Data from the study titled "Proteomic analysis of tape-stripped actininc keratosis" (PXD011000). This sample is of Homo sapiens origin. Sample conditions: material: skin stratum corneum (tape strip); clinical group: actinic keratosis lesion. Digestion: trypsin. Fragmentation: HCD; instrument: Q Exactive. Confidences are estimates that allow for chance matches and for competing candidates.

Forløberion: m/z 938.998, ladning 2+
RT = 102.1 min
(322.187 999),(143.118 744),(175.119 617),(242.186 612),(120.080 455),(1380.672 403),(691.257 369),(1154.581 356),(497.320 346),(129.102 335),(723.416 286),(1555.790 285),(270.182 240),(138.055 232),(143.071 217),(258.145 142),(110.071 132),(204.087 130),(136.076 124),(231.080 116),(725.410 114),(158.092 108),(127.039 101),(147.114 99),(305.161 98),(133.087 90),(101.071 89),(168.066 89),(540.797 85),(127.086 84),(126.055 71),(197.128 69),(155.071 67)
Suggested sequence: [Carbamidomethyl]-LVARPEPATGYTLEFR - very weak
Matched peaks:
120.080: immonium F
136.076: immonium Y
143.118: a1
158.092: y1-NH3
175.119: y1
242.186: a2
270.182: b2
305.161: y2-NH3
322.187: y2
497.320: b4
723.416: b6
1154.581: y10
1380.672: y12
1555.790: b14